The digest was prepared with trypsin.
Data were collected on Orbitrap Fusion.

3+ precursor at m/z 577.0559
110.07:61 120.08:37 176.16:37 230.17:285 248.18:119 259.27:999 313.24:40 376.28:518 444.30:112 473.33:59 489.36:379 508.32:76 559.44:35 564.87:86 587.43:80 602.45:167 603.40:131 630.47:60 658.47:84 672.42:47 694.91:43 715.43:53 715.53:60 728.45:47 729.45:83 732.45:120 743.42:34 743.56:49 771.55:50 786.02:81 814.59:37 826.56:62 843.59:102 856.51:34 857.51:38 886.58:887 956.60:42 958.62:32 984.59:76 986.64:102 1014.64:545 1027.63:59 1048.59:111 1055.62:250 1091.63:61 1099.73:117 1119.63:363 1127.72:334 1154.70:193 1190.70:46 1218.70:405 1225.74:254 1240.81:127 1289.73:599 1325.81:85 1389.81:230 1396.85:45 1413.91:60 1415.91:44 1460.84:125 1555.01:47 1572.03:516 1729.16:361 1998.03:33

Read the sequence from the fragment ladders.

For the precursor at m/z 577.0559 in charge state 3+, the neutral mass is 1728.146 Da.

Beginning at water plus a proton (19.018), read the y ions from the C-terminus:
y1 376.28: +357.26 = K(+229.16)
y2 489.36: +113.08 = L/I
y3 602.45: +113.09 = L/I
y4 715.53: +113.08 = L/I
y5 843.59: +128.06 = Q
y6 958.62: +115.03 = D
Step from the final y ion to the whole peptide (MH+): 770.53 = a stretch of undetermined residues

b ladder as read from the N-terminus, with a proton (1.007) as the base:
b1 587.43: +586.42 = K(+229.16) with the terminal +229.16
b2 658.47: +71.04 = A
b3 771.55: +113.08 = L/I
b4 886.58: +115.03 = D
b5 1014.64: +128.06 = Q
b6 1127.72: +113.08 = L/I
b7 1240.81: +113.09 = L/I
From the end of the b ladder to the whole peptide (MH+, less water): 470.33 = perhaps K(+229.16) + L/I (order unknown)

[+229.1629]-K[+229.1629]ALDQLILK[+229.1629] is the matched peptide, and its calculated mass is 1728.148 Da. The mass differences alone cannot distinguish L from I.

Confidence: 99%
Fragment ions: 230.17: cleaved tag; 376.28: y1; 489.36: y2; 559.44: a1; 587.43: b1; 602.45: y3; 630.47: a2; 658.47: b2; 715.53: y4; 743.56: a3; 771.55: b3; 826.56: y5-NH3; 843.59: y5; 886.58: b4; 958.62: y6; 986.64: a5; 1014.64: b5; 1099.73: a6; 1127.72: b6; 1240.81: b7; 1729.16: p
Likely also present: [+229.1629]-K[+229.1629]GM[+15.9949]EQAVAVAIENLK[+229.1629]/4 at m/z 576.85, with 603.40: y3; 732.45: y4; 1048.59: b5; 1119.63: b6; 1218.70: b7; 1289.73: b8